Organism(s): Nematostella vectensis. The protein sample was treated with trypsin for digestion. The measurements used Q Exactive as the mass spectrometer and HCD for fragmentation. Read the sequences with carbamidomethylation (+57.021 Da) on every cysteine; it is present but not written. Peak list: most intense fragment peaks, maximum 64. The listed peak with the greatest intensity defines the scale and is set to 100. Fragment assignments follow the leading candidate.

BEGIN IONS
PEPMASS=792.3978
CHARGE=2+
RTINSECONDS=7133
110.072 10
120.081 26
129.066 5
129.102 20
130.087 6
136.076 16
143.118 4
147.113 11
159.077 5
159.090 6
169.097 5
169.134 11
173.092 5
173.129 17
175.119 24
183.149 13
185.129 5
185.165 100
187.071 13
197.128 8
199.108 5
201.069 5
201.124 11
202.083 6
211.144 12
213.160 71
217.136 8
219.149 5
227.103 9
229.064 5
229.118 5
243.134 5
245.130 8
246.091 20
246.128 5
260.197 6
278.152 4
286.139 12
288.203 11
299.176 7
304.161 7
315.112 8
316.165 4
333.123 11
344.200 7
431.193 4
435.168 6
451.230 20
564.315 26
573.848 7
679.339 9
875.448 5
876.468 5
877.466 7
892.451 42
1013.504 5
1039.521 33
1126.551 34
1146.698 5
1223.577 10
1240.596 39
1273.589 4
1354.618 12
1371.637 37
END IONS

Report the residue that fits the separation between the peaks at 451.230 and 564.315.
The spacing of 113.085 matches leucine or isoleucine (L/I), whose residue mass is 113.084.

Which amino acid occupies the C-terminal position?
Arginine, symbol R.

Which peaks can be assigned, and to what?
175.119 y1 +R
304.161 y2 +E
451.230 y3 +F
564.315 y4 +I
679.339 y5 +D
892.451 y7 +VN
1039.521 y8 +F
1126.551 y9 +S
1240.596 y10 +N
1371.637 y11 +M
213.160 b2 +VI
344.200 b3 +M
1223.577 y10-NH3
1354.618 y11-NH3
185.165 a2
201.124 int DI-CO
202.083 int NS
217.136 int IM-CO
229.118 int DI
245.130 int IM
246.091 int MN
315.112 int MNS-H2O
333.123 int MNS
120.081 imm(F)

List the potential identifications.
VIMNSFVNDIFER [confident]

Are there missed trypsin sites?
Count: 0.

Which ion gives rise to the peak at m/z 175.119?
The ion y1 accounts for m/z 175.119: the last residue (R), charge 1+.

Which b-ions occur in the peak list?
b2 and b3.